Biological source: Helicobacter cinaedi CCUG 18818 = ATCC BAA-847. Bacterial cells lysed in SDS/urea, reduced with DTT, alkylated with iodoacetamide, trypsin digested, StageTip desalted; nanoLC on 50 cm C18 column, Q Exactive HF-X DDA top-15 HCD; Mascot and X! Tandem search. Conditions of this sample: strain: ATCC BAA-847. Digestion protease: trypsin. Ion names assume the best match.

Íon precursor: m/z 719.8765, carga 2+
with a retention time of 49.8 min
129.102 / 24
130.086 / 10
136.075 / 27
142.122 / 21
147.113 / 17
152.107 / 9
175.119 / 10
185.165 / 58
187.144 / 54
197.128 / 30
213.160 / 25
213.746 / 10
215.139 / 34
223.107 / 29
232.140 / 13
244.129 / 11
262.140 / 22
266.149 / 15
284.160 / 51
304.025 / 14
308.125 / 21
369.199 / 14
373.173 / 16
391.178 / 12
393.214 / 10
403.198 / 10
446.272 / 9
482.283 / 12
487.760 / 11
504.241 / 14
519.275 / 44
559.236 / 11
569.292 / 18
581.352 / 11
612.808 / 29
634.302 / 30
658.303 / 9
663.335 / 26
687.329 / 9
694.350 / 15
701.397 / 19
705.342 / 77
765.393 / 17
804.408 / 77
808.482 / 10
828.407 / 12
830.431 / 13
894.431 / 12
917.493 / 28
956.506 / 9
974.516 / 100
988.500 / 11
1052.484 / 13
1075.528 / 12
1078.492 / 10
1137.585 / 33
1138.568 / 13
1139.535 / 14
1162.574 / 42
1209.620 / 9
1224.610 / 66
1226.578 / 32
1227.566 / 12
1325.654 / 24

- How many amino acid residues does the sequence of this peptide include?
  Peptide length = 13 residues.

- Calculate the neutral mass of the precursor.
  Mass (neutral) 1437.738 Da, computed as (m/z − 1.00728) × 2.

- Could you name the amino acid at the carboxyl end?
  It is lysine (K).

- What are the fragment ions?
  {"974.516": "y(9)", "804.408": "y(7)", "705.342": "y(6)", "1224.610": "y(11)", "185.165": "int LV-CO", "187.144": "a(2)", "284.160": "b(3)-H2O", "519.275": "y(4)", "215.139": "b(2)", "1137.585": "y(10)", "634.302": "y(5)", "197.128": "b(2)-H2O", "612.808": "y(11)²⁺", "917.493": "y(8)", "136.075": "Imm-Y", "663.335": "y(12)²⁺", "213.160": "int LV", "1325.654": "y(12)", "129.102": "y(1)-H2O", "262.140": "y(2)", "308.125": "int SYG", "569.292": "y(10)²⁺", "147.113": "y(1)", "373.173": "y(3)-H2O", "504.241": "b(5)-H2O", "391.178": "y(3)", "487.760": "y(9)²⁺", "244.129": "y(2)-H2O", "130.086": "y(1)-NH3", "687.329": "y(6)-H2O", "956.506": "y(9)-H2O"}

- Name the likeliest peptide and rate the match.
  ITSYGLVADKEDK (very strong, 99%)
Probable second peptide in the scan: LDGGGTEQVVLHGR, 2+, precursor 719.38. Ions: y(1) 175.119, y(2) 232.140, y(3) 369.199, y(4) 482.283, y(5) 581.352, y(7) 808.482